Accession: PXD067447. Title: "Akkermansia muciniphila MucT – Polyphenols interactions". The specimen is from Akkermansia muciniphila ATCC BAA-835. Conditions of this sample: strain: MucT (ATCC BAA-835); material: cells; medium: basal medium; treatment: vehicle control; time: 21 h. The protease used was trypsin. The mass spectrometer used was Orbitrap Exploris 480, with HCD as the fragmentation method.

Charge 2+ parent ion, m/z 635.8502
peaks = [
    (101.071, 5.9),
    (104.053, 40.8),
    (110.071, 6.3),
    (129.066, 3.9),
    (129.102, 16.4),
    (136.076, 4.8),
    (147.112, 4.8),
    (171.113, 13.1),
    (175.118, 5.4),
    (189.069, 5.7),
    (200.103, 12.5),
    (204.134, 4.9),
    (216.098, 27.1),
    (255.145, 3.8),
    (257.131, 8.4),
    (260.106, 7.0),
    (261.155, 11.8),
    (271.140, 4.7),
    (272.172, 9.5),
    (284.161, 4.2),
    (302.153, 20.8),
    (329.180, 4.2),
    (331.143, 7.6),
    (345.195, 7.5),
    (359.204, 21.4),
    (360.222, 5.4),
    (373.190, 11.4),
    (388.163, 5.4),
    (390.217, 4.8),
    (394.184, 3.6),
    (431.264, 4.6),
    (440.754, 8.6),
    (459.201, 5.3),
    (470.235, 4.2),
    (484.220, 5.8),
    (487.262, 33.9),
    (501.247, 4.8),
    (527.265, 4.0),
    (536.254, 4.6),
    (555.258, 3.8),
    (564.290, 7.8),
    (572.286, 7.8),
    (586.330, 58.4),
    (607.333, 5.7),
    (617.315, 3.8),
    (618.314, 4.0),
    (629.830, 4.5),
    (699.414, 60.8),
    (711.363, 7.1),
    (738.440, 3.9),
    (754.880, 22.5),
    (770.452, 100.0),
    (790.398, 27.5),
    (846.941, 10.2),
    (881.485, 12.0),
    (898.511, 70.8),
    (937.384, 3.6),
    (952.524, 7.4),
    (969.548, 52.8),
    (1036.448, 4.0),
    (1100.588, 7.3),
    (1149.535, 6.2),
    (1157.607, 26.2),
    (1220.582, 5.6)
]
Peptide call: IGMAQALVQSPR (confidence 99%)
Error: -0.4 ppm; Matched intensity: 72%; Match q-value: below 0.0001; From protein: ABC transporter related (Amuc_1760, B2UMM2); Protein positions: 150-161; Precursor neutral mass: 1269.686 Da
Fragment assignments:
770.452  y7+
898.511  y8+
699.414  y6+
586.330  y5+
969.548  y9+
104.053  Imm-M
487.262  y4+
1157.607  y11+
359.204  y3+
302.153  b3+
171.113  b2+
200.103  int. AQ
881.485  y8-NH3+
373.190  b4+
272.172  y2+
440.754  y8-H2O++
572.286  b6+
331.143  int. MAQ
345.195  a4+
952.524  y9-NH3+
1100.588  y10+
260.106  int. GMA
101.071  Imm-Q
484.220  b5-NH3+
189.069  int. GM
175.118  y1+
388.163  int. GMAQ
501.247  b5+
271.140  int. AQA
470.235  y4-NH3+
255.145  y2-NH3+
555.258  b6-NH3+
Further peaks fit a co-eluting peptide: TNIASYSCRPGDVIAVGGK [z=3] - y1+ 147.112, y2+ 204.134, b2+ 216.098, y3+ 261.155, b3+ 329.180, y4+ 360.222, y5+ 431.264